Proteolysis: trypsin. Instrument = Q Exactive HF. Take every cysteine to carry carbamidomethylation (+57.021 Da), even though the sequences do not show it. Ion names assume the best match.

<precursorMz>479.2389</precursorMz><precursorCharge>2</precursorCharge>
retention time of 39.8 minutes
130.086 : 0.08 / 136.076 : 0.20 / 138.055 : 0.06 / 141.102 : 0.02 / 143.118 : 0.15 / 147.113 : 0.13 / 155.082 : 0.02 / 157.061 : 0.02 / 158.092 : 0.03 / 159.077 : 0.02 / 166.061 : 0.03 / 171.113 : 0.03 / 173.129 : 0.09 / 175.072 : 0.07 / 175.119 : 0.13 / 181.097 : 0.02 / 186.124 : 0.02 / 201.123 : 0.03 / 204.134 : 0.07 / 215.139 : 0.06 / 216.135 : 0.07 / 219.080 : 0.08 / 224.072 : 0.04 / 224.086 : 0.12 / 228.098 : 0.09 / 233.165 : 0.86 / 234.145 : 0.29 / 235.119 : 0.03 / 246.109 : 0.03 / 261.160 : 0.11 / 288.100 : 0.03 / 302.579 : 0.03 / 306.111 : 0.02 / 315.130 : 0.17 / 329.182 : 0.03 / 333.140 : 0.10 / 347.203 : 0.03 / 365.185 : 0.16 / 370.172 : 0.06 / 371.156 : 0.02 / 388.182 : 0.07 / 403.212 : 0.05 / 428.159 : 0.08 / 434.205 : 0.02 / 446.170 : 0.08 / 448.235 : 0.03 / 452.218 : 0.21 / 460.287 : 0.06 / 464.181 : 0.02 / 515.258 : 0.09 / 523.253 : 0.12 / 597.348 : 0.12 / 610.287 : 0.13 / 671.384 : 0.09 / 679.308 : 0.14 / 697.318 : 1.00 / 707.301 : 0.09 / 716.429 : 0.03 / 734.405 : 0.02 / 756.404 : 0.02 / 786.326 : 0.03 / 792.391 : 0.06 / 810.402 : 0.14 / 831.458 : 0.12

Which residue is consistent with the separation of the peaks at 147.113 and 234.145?
A residue mass of 87.032, that of serine (S), matches the observed gap of 87.032.

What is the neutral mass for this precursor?
In daltons, 956.463, from (m/z − 1.00728) × 2.

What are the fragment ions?
147.11 is y1; 234.15 is y2; 365.19 is y3; 452.22 is y4; 523.25 is y5; 610.29 is y6; 697.32 is y7; 810.40 is y8; 261.16 is b2; 130.09 is y1-NH3; 216.14 is y2-H2O; 434.21 is y4-H2O; 679.31 is y7-H2O; 792.39 is y8-H2O; 233.17 is a2; 157.06 is int. SS-H2O; 159.08 is int. SA; 173.13 is int. LS-CO; 175.07 is int. SS; 201.12 is int. LS; 219.08 is int. SM; 228.10 is int. SSA-H2O; 246.11 is int. SSA; 288.10 is int. SMS-H2O; 306.11 is int. SMS; 333.14 is int. SSAS

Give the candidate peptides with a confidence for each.
FLSSASMSK
Chance of being right: 0.99
Next best: none found

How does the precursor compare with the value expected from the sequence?
The theoretical value, m/z 479.2391, yields a relative error of -0.5 ppm.

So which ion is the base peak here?
m/z 697.318, ion y7, the last 7 residues (SSASMSK), charge 1+.

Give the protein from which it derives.
Uncharacterized protein (KK1_032915, A0A151RSI5), residues 70 to 78; number of other genes with the same peptide: 1.